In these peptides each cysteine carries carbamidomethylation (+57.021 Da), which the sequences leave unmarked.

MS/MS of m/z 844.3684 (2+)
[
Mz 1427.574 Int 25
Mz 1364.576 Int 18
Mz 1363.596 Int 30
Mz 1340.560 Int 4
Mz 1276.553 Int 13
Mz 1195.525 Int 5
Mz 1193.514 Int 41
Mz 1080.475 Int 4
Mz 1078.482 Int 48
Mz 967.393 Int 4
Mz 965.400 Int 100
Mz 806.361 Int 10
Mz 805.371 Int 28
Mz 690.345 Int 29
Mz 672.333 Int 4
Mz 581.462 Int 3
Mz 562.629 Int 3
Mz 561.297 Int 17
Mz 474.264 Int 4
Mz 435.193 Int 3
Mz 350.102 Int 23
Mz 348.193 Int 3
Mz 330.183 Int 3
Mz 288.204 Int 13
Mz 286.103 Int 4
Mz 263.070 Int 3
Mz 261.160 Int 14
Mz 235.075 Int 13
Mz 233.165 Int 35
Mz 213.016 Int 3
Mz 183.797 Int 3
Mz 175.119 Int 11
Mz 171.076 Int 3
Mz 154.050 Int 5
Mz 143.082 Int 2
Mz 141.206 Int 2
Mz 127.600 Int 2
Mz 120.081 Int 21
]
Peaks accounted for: 175.119 -> y1 +R, 288.204 -> y2 +I, 474.264 -> y4 +GE, 561.297 -> y5 +S, 690.345 -> y6 +E, 805.371 -> y7 +D, 965.400 -> y8 +C, 1078.482 -> y9 +L, 1193.514 -> y10 +D, 1340.560 -> y11 +M[Oxidation], 1427.574 -> y12 +S, 261.160 -> b2 +LF, 348.193 -> b3 +S, 672.333 -> y6-H2O, 1276.553 -> y11-CH4SO, 330.183 -> b3-H2O, 233.165 -> a2, 235.075 -> internal SM[Oxidation], 263.070 -> internal M[Oxidation]D, 350.102 -> internal SM[Oxidation]D, 120.081 -> imm F
Best match: LFSM[Oxidation]DLCDESGEIR 0.99
Molecular formula: C69H110N18O27S2
Theoretical neutral mass: 1686.7229 Da
Bonds covered: 11 of 13
Organism: Trichoplusia ni
Order not fixed by the main ion series: L1-F2, G11-E12

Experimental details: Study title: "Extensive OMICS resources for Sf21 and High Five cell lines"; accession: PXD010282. Species listed for the study: Spodoptera frugiperda and Trichoplusia ni. Conditions of this sample: strain: High Five; material: cells; extract: tryptic peptides, high pH reversed-phase prefractionated; method: MaxQuant Andromeda peak list, HCD FTMS. Protein digestion was performed with trypsin. Multiply charged fragments may be listed at their singly charged m/z, since the data were charge-deconvoluted.